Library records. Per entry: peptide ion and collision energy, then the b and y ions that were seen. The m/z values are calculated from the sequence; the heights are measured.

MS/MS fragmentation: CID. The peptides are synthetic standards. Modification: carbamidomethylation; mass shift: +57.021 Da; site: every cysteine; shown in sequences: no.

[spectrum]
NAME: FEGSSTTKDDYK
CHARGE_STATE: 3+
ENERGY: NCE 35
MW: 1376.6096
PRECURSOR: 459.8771
mass  rel_int  annotation
147.113  0.4  y1
213.105  0.1  y3^2
277.118  21.0  b2
310.176  36.6  y2
334.140  0.9  b3
385.190  0.2  y6^2
419.701  0.3  b8^2
421.172  0.3  b4
425.203  1.2  y3
435.714  0.2  y7^2
477.214  0.5  b9^2
479.230  0.5  y8^2
508.204  0.1  b5
522.746  1.6  y9^2
534.728  26.2  b10^2
540.230  0.6  y4
551.257  100.0  y10^2
609.251  0.3  b6
615.778  15.3  y11^2
616.259  15.3  b11^2
668.325  0.2  y5
710.299  0.3  b7
769.373  0.2  y6
838.394  0.1  b8
870.420  0.1  y7
953.421  0.1  b9
957.452  0.1  y8
1068.448  0.1  b10

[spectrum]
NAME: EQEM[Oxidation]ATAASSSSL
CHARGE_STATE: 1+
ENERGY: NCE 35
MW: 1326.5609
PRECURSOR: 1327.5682
mass  rel_int  annotation
387.151  2.0  b3
393.198  0.5  y4
480.230  2.5  y5
534.186  4.2  b4
551.267  4.9  y6
605.224  8.1  b5
622.304  18.3  y7
706.271  18.8  b6
723.352  37.5  y8
777.308  59.7  b7
794.389  19.8  y9
848.345  100.0  b8
935.378  69.7  b9
941.424  25.7  y10
1022.410  49.1  b10
1070.467  33.6  y11
1109.442  44.3  b11
1196.474  60.5  b12
1198.526  4.1  y12

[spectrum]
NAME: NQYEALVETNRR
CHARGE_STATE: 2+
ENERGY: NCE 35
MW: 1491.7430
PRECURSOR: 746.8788
mass  rel_int  annotation
243.109  35.4  b2
331.220  7.7  y2
387.714  4.4  y6^2
406.172  55.5  b3
444.257  12.6  y7^2
445.263  8.8  y3
535.215  29.7  b4
544.296  19.9  y9^2
546.311  100.0  y4
606.252  32.0  b5
625.828  42.6  y10^2
675.353  28.6  y5
689.857  30.0  y11^2
719.336  33.3  b6
774.422  21.9  y6
818.404  17.9  b7
887.506  16.6  y7
947.447  13.2  b8
958.543  28.7  y8
1048.495  2.3  b9
1087.585  12.6  y9
1162.537  0.6  b10
1250.649  12.6  y10
1318.639  44.0  b11
1378.707  0.1  y11

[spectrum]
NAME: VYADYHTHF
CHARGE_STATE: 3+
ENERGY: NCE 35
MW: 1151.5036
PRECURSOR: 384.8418
mass  rel_int  annotation
152.076  0.1  y2^2
166.086  11.5  y1
263.139  14.1  b2
271.130  2.6  y4^2
303.145  1.8  y2
334.176  2.0  b3
352.661  39.5  y5^2
404.193  2.1  y3
410.175  3.7  y6^2
445.693  100.0  y7^2
449.203  9.4  b4
494.220  7.8  b8^2
527.225  65.2  y8^2
541.252  4.9  y4
612.266  0.1  b5
704.315  0.8  y5
749.325  0.1  b6
819.342  0.9  y6
890.379  0.2  y7

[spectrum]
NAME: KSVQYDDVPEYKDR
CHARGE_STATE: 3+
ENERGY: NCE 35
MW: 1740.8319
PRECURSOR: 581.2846
mass  rel_int  annotation
175.119  4.4  y1
216.134  0.4  b2
290.146  2.2  y2
291.156  4.9  y4^2
315.203  1.5  b3
355.677  1.2  y5^2
361.179  0.5  b6^2
404.203  97.8  y6^2
418.241  5.5  y3
443.261  1.4  b4
453.738  80.9  y7^2
468.227  0.3  b8^2
511.251  5.6  y8^2
516.753  1.3  b9^2
568.765  2.0  y9^2
581.275  0.1  b10^2
581.304  0.1  y4
606.325  1.3  b5
650.296  6.4  y10^2
662.806  0.5  b11^2
710.347  12.1  y5
714.326  5.0  y11^2
721.352  5.4  b6
763.860  9.7  y12^2
784.367  11.1  b13^2
807.376  100.0  y13^2
807.400  100.0  y6
836.378  62.7  b7
906.468  2.0  y7
935.447  27.1  b8
1021.495  1.2  y8
1032.500  0.1  b9
1136.522  0.7  y9
1161.542  2.9  b10
1299.585  0.7  y10
1324.606  0.3  b11
1427.644  0.1  y11

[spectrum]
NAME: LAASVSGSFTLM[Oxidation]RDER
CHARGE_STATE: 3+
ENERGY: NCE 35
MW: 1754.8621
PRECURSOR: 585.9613
mass  rel_int  annotation
175.119  0.2  y1
185.128  3.8  b2
210.098  0.1  y3^2
256.166  1.8  b3
288.148  0.2  y4^2
304.162  4.3  y2
343.198  2.1  b4
361.666  0.4  y5^2
418.208  0.7  y6^2
419.188  0.4  y3
442.266  3.5  b5
468.732  1.7  y7^2
529.298  2.7  b6
542.266  2.8  y8^2
575.290  1.8  y4
586.320  0.1  b7
614.293  13.2  y10^2
657.809  38.0  y11^2
669.348  0.9  b13^2
673.352  2.6  b8
707.343  16.7  y12^2
722.325  0.9  y5
726.861  4.2  b14^2
750.859  25.5  y13^2
786.378  100.0  y14^2
791.383  0.9  b15^2
821.896  15.7  y15^2
835.409  0.7  y6
921.468  0.1  b10
936.457  0.1  y7
1083.525  0.1  y8
1170.557  0.1  y9
1314.611  0.1  y11

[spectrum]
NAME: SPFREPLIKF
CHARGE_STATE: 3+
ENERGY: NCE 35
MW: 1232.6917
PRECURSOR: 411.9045
mass  rel_int  annotation
166.086  11.0  y1
185.092  12.5  b2
204.136  0.3  y3^2
244.634  2.9  b4^2
294.181  6.5  y2
309.156  46.2  b5^2
309.205  46.2  y5^2
332.160  1.8  b3
357.682  9.5  b6^2
373.726  0.4  y6^2
407.265  1.1  y3
451.777  13.3  y7^2
470.766  2.9  b8^2
488.262  2.1  b4
520.349  6.2  y4
525.311  100.0  y8^2
534.814  9.1  b9^2
573.837  24.1  y9^2
617.304  26.5  b5
617.402  26.5  y5
714.357  0.8  b6
746.445  0.6  y6
827.441  1.8  b7
940.525  4.2  b8

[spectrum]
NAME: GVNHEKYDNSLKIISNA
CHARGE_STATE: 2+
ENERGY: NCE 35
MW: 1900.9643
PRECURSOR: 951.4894
mass  rel_int  annotation
271.140  0.1  b3
291.130  0.7  y3
404.214  1.9  y4
408.199  3.5  b4
472.217  1.3  b8^2
480.280  0.3  y9^2
517.298  3.0  y5
529.239  0.4  b9^2
537.242  12.3  b5
572.755  0.4  b10^2
619.325  0.7  y11^2
629.297  3.3  b11^2
645.393  8.0  y6
665.337  7.8  b6
683.372  0.7  y12^2
693.344  12.3  b12^2
749.886  47.4  b13^2
758.477  4.3  y7
806.428  100.0  b14^2
816.423  7.6  y14^2
828.400  7.9  b7
845.509  8.0  y8
849.944  31.5  b15^2
873.444  8.5  y15^2
906.966  45.3  b16^2
943.427  16.0  b8
959.552  4.8  y9
1057.470  8.2  b9
1074.579  5.4  y10
1144.502  3.3  b10
1237.642  8.7  y11
1257.586  19.2  b11
1365.737  8.9  y12
1385.681  15.2  b12
1494.780  3.7  y13
1498.765  4.5  b13
1611.849  2.3  b14
1631.839  0.6  y14
1698.881  0.1  b15
1745.882  0.1  y15

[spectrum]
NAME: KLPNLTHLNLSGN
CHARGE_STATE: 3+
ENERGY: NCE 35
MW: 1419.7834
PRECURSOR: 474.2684
mass  rel_int  annotation
133.061  0.4  y1
170.123  0.1  b3^2
190.082  14.4  y2
227.145  0.3  b4^2
242.186  2.5  b2
277.114  10.2  y3
334.211  0.9  b6^2
339.239  0.2  b3
377.696  0.8  y7^2
390.198  3.0  y4
402.740  2.0  b7^2
428.220  1.1  y8^2
453.282  4.2  b4
459.282  2.2  b8^2
484.762  0.5  y9^2
504.241  0.6  y5
516.303  10.9  b9^2
566.366  1.9  b5
572.846  54.7  b10^2
590.309  2.5  y11^2
616.362  87.6  b11^2
617.325  100.0  y6
644.872  85.0  b12^2
667.414  0.8  b6
754.384  0.2  y7
804.473  0.2  b7
855.432  0.2  y8
917.557  0.1  b8
1031.600  0.1  b9
1144.684  0.1  b10